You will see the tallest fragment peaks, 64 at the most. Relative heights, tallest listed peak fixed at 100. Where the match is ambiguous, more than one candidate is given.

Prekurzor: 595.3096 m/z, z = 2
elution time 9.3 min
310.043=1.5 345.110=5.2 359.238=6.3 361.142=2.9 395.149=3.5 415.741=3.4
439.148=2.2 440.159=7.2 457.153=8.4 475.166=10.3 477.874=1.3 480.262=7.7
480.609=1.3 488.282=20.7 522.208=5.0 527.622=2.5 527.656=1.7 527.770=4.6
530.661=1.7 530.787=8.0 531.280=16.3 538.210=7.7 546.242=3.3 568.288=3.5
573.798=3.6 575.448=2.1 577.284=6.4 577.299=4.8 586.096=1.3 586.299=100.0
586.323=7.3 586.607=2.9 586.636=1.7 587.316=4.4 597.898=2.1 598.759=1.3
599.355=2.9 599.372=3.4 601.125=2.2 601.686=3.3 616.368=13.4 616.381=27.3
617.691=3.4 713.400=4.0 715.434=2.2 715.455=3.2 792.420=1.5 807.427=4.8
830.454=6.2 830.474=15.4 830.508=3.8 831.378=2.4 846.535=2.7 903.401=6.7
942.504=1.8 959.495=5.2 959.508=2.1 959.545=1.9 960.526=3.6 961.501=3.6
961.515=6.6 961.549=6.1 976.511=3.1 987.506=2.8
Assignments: 359.238 = y3 | 488.282 = y4 | 616.381 = y5 | 715.455 = y6 | 830.474 = y7 | 415.741 = y7²⁺ | 959.508 = y8 | 480.262 = y8²⁺ | 530.787 = y9²⁺ | 475.166 = b4 | 831.378 = b7 | 599.355 = y5-NH3 | 942.504 = y8-NH3 | 457.153 = b4-H2O | 586.299 = precursor-H2O²⁺
Best candidate: ETEDVKEAIR - confident
Modifications: none | Monoisotopic mass: 1188.5986 Da | Mass error: +5.1 ppm | Explained intensity: 52% | Cleavages seen: 7 of 9 | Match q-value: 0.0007 | Taxon: Mus musculus | Precursor neutral mass: 1188.605 Da | Order taken from the database: A8-R10

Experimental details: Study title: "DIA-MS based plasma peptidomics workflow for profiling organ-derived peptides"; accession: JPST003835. Species of origin: Mus musculus. The sample: material: liver; extract: endogenous peptide extract. Enzyme field: none; sample not digested. Data acquired on timsTOF HT.